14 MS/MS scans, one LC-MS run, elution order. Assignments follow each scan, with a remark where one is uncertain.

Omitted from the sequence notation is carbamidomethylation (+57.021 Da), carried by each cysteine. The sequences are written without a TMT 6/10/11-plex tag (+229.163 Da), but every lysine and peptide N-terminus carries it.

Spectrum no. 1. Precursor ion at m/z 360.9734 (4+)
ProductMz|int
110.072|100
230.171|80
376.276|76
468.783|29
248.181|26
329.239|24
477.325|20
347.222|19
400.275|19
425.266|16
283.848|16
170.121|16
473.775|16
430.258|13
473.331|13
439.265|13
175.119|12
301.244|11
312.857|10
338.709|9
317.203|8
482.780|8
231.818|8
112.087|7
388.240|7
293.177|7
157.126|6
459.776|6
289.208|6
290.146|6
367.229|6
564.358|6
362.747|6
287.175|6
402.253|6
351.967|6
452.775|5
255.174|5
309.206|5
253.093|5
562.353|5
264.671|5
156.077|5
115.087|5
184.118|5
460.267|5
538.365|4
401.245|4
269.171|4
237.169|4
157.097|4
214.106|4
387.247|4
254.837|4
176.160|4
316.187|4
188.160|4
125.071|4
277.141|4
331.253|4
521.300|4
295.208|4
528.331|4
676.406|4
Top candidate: VAHRPSSTK
Estimated confidence: near certain
Chemical formula: C57[13C]8H111N17[15N]2O17
Protein's organism: Felis catus
Order taken from the database: P5-S6
Assignments: y1 = 376.276, y2 = 477.325, y3 = 564.358, y6(2+) = 452.775, y7(2+) = 521.300, b1 = 329.239, b2 = 400.275, b3(2+) = 269.171, b4(2+) = 347.222, b4(3+) = 231.818, b6(2+) = 439.265, b6(3+) = 293.177, b7(2+) = 482.780, b4-NH3 = 676.406, b4-NH3(2+) = 338.709, b6-H2O(2+) = 430.258, b7-H2O(2+) = 473.775, a1 = 301.244, H immonium = 110.072, R-NH3 immonium = 112.087, intact tag = 230.171

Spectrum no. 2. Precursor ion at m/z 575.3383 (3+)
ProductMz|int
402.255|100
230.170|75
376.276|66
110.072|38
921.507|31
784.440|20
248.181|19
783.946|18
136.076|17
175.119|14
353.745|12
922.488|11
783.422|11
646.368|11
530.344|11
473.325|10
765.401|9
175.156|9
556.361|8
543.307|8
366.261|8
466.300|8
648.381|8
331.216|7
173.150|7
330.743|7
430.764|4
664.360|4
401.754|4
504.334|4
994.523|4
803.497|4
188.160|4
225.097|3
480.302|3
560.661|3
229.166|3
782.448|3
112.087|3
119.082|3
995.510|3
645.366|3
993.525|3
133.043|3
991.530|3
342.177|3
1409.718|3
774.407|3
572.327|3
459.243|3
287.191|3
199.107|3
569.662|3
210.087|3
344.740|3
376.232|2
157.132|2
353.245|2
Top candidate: TKN(deam)GVTCQK
Estimated confidence: near certain
Chemical formula: C65[13C]12H133N16[15N]3O22S
Protein's organism: Felis catus
Order taken from the database: none
Assignments: y1 = 376.276, y2 = 504.334, y3 = 664.360, y4 = 765.401, y6 = 921.507, b1 = 331.216, b2(2+) = 344.740, b3 = 803.497, b3(2+) = 402.255, b4(2+) = 430.764, b5(2+) = 480.302, parent-NH3(3+) = 569.662, C(cam) immonium = 133.043, intact tag = 230.170

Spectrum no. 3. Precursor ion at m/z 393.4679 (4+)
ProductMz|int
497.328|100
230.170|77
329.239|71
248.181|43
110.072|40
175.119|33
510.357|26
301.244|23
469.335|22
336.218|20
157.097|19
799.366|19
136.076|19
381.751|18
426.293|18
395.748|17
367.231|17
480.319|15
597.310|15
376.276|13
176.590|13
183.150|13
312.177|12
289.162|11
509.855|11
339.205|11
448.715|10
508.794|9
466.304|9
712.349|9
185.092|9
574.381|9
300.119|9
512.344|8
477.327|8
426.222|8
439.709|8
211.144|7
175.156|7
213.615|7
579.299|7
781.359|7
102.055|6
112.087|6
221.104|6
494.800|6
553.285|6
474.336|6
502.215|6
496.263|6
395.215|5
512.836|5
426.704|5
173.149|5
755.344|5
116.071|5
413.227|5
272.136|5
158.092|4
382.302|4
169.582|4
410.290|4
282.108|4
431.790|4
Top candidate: VPAIPSDTM(ox)THR picked at isotope +1
Estimated confidence: very likely
Chemical formula: C64[13C]4H113N18[15N]O21S
Protein's organism: Felis catus
Order taken from the database: I4-M9
Assignments: y1 = 175.119, y2 = 312.177, y3 = 413.227, b1 = 329.239, b2 = 426.293, b3 = 497.328, y1-NH3 = 158.092, y3-H2O = 395.215, y4-CH4SO = 496.263, y5-CH4SO = 597.310, y7-CH4SO = 799.366, a1 = 301.244, a3 = 469.335, int. PSD-H2O = 282.108, int. PSD = 300.119, H immonium = 110.072, R-NH3 immonium = 112.087, intact tag = 230.170

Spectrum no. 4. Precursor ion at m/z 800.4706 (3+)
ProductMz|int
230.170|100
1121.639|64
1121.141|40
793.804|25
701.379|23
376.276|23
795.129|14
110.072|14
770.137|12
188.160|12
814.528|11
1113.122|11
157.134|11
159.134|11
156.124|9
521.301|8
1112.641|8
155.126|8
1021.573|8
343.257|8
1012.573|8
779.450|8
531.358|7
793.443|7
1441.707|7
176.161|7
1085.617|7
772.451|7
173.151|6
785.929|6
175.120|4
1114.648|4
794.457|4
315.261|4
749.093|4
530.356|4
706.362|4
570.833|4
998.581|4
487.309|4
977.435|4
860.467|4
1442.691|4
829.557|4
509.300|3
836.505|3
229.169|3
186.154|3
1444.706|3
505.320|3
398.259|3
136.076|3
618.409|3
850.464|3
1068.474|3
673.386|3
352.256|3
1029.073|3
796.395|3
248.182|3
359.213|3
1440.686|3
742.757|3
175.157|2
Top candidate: none found

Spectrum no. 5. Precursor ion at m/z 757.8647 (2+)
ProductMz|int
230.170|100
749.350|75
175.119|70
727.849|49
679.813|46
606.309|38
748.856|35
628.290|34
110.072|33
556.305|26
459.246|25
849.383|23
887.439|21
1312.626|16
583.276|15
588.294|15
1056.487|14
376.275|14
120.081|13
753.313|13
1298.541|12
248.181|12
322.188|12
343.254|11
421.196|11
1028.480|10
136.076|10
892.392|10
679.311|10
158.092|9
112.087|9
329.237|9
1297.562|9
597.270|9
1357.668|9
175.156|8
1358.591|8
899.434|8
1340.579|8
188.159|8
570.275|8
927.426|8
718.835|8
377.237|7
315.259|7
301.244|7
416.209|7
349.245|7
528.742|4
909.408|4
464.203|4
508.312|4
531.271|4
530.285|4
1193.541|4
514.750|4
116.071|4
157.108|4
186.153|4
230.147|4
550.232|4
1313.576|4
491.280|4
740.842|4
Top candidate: FNDLGEEHFR + a sodium ion in place of a proton (+21.982 Da) (site open)
Estimated confidence: very likely
Protein's organism: Felis catus
Assignments: y1 = 175.119, y2 = 322.188, y3 = 459.246, y4 = 588.294, y7 = 887.439, b1 = 377.237, b2 = 491.280, b3 = 628.290, b6 = 927.426, b7 = 1056.487, b8 = 1193.541, b8(2+) = 597.270, y1-H2O = 157.108, y1-NH3 = 158.092, y4-H2O = 570.275, a1 = 349.245, a7 = 1028.480, parent-H2O(2+) = 748.856, parent-NH3(2+) = 749.350, H immonium = 110.072, R-NH3 immonium = 112.087, F immonium = 120.081, intact tag = 230.170

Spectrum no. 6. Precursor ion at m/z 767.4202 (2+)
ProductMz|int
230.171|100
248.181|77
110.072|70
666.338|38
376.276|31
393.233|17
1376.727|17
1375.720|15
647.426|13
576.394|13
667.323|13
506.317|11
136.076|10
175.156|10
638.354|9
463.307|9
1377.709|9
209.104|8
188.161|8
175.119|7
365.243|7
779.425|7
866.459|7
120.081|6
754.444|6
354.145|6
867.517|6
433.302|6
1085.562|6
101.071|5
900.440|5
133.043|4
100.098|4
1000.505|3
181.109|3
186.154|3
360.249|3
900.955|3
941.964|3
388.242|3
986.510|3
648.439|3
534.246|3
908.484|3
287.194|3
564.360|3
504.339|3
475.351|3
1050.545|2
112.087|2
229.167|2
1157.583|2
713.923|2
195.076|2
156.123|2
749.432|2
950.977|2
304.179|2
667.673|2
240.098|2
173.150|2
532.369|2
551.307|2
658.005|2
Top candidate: GTYDLSYQK picked at isotope +1
Estimated confidence: near certain
Chemical formula: C64[13C]8H111N13[15N]2O21
Protein's organism: Felis catus
Order taken from the database: none
Assignments: y1 = 376.276, y2 = 504.339, y4 = 754.444, y5 = 867.517, b1 = 287.194, b2 = 388.242, b3 = 551.307, b4 = 666.338, b5 = 779.425, b6 = 866.459, b8 = 1157.583, a2 = 360.249, Q immonium = 101.071, Y immonium = 136.076, intact tag = 230.171

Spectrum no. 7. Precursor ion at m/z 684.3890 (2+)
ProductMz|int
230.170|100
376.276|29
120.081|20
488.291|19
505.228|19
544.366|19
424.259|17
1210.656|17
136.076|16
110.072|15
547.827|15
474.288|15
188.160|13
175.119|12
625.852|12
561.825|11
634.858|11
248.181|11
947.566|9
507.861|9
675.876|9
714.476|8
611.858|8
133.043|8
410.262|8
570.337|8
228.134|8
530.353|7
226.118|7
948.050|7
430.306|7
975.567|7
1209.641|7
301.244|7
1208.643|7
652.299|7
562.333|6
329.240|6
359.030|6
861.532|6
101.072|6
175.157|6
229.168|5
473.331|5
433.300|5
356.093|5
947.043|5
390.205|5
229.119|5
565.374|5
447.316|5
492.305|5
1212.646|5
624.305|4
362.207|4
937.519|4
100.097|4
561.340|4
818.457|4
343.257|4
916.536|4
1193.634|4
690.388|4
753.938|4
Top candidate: CDFPQIK picked at isotope +2
Estimated confidence: long shot
Assignments: y1 = 376.276, y4 = 714.476, y5 = 861.532, b1 = 390.205, b2 = 505.228, b3 = 652.299, a1 = 362.207, a3 = 624.305, Q immonium = 101.072, F immonium = 120.081, C(cam) immonium = 133.043, intact tag = 230.170

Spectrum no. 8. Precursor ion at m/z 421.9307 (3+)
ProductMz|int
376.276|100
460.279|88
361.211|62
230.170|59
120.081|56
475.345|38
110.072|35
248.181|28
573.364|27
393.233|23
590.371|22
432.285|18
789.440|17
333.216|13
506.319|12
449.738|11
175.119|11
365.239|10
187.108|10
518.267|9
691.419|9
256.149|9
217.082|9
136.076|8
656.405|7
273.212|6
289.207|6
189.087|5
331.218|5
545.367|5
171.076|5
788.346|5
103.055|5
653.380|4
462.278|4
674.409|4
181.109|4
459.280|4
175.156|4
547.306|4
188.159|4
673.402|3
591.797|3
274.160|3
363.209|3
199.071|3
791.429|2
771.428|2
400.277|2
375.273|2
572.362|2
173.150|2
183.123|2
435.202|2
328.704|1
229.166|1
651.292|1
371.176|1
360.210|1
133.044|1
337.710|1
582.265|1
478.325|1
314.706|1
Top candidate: MVITDVK
Estimated confidence: near certain
Chemical formula: C51[13C]8H104N10[15N]2O15S
Protein's organism: Felis catus
Order taken from the database: none
Assignments: y1 = 376.276, y2 = 475.345, y3 = 590.371, y4 = 691.419, b1 = 361.211, b2 = 460.279, b3 = 573.364, b4 = 674.409, b5 = 789.440, y3-H2O = 572.362, y4-H2O = 673.402, b4-H2O = 656.405, b5-H2O = 771.428, a1 = 333.216, a2 = 432.285, a3 = 545.367, int. TD-CO = 189.087, int. TD-H2O = 199.071, int. TD = 217.082, intact tag = 230.170

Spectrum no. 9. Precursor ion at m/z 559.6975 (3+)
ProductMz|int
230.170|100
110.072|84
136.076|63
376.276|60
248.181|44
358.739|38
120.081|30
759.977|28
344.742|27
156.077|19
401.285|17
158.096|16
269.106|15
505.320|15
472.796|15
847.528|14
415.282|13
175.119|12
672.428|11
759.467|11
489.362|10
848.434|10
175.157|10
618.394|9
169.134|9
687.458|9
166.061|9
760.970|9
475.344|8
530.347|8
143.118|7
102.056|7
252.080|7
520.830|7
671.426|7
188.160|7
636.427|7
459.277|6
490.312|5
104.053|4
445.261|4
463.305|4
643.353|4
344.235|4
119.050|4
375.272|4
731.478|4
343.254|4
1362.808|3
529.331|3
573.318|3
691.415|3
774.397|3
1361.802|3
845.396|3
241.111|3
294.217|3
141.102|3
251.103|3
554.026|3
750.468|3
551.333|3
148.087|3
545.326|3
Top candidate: KELPNFLK picked at isotope +1
Estimated confidence: near certain
Chemical formula: C71[13C]12H137N14[15N]3O18
Protein's organism: Felis catus
Order taken from the database: none
Assignments: y1 = 376.276, y2 = 489.362, y3 = 636.427, y4 = 750.468, y5 = 847.528, y7(2+) = 545.326, b1(2+) = 294.217, b2(2+) = 358.739, b3(2+) = 415.282, b5(2+) = 520.830, E immonium = 102.056, F immonium = 120.081, intact tag = 230.170

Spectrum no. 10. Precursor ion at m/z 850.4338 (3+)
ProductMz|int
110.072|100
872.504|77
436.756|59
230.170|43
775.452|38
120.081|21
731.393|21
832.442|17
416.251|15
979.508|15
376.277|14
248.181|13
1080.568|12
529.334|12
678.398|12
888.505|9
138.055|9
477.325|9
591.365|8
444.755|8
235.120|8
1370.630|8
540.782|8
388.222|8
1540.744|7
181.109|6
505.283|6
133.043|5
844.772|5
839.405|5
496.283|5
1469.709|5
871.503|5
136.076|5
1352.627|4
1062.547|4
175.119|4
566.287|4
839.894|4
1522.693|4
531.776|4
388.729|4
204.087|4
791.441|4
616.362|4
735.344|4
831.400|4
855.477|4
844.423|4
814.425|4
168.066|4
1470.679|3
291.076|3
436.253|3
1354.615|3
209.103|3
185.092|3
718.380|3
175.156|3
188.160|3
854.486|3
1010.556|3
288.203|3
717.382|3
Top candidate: unknown

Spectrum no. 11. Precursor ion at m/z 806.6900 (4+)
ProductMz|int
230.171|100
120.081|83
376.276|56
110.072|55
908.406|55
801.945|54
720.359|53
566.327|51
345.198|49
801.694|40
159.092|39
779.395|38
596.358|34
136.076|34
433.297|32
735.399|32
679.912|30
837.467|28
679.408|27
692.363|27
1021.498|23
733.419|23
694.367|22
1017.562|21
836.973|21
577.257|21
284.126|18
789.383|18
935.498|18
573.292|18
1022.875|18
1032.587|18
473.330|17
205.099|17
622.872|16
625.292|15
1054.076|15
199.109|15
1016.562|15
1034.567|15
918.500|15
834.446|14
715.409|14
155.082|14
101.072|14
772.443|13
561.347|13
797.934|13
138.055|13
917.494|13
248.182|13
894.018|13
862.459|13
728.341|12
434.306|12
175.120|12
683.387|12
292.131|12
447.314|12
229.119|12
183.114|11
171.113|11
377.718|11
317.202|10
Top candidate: SVGGKEDLIWELLNQAQEHYGK and a sodium ion in place of a proton (+21.982 Da), position not fixed by the fragments
Estimated confidence: toss-up
Assignments: y1 = 376.276, y2 = 433.297, y3 = 596.358, y4 = 733.419, b1 = 317.202, b7(2+) = 566.327, b8(2+) = 622.872, b9(2+) = 679.408, b10(2+) = 772.443, b11(2+) = 836.973, y4-H2O = 715.409, Q immonium = 101.072, H immonium = 110.072, Y immonium = 136.076, W immonium = 159.092, intact tag = 230.171, b9(2+)+i = 679.912

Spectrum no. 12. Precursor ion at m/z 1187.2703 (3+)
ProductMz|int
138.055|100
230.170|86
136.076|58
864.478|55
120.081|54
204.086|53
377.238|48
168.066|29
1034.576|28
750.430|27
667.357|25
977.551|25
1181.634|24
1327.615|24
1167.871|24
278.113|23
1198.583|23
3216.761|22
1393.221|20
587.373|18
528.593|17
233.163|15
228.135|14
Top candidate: FPLYNLGFGNNLNYNFLESMALENHGLAR picked at isotope +2
Estimated confidence: likely
Assignments: y6 = 667.357, y11 = 1198.583, y12 = 1327.615, b1 = 377.238, b3 = 587.373, b4 = 750.430, b5 = 864.478, b6 = 977.551, b7 = 1034.576, b8 = 1181.634, int. YN = 278.113, F immonium = 120.081, Y immonium = 136.076

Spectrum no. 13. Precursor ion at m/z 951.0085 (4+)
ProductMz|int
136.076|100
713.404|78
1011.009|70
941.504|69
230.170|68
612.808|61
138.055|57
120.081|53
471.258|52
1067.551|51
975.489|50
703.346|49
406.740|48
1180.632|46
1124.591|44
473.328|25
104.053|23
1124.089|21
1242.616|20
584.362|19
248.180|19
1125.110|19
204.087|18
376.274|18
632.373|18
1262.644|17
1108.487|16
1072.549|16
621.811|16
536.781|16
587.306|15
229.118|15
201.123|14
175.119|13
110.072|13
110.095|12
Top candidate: APSVEVEM(ox)TSYLLLAYLTARPTPSSEDLSVASR picked at isotope +2
Estimated confidence: very likely
Chemical formula: C164[13C]4H273N40[15N]O56S
Protein's organism: Felis catus
Order taken from the database: A1-V4, V6-E7, M8-Y11, Y16-D27, L28-S32
Assignments: y1 = 175.119, y6 = 632.373, y18(2+) = 975.489, y19(2+) = 1011.009, y20(2+) = 1067.551, y21(2+) = 1124.089, y22(2+) = 1180.632, y29(3+) = 1072.549, b4 = 584.362, b5 = 713.404, b7 = 941.504, int. LS = 201.123, int. VE = 229.118, M immonium = 104.053, Y immonium = 136.076, intact tag = 230.170, y21(2+)+i = 1124.591

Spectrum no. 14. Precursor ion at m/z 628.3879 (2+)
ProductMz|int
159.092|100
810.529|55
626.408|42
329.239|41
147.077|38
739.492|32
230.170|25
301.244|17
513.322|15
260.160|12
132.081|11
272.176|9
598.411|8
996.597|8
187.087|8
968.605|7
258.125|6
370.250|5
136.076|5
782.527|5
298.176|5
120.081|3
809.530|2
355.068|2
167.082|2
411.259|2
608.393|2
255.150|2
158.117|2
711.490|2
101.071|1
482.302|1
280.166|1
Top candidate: VPSILAWIQ
Estimated confidence: near certain
Chemical formula: C58[13C]4H99N12[15N]O14
Order taken from the database: P2-S3
Assignments: y1 = 147.077, y2 = 260.160, b1 = 329.239, b3 = 513.322, b4 = 626.408, b5 = 739.492, b6 = 810.529, b4-H2O = 608.393, a1 = 301.244, a4 = 598.411, int. AW = 258.125, int. PSI-H2O = 280.166, int. PSI = 298.176, int. PSIL = 411.259, Q immonium = 101.071, W immonium = 159.092, intact tag = 230.170

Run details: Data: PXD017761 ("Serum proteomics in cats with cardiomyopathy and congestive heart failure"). Organism(s): Felis catus. The study looks for serum protein biomarkers of feline primary cardiomyopathy with congestive heart failure. Serum from cats with cardiomyopathy and congestive heart failure, cats with asymptomatic cardiomyopathy and healthy cats was compared by TMT-based quantitative proteomics. Each run is a TMT sixplex pool of five samples plus a pooled internal standard. Sample conditions: material: serum. Proteolysis: trypsin. Spectrometer: Q Exactive.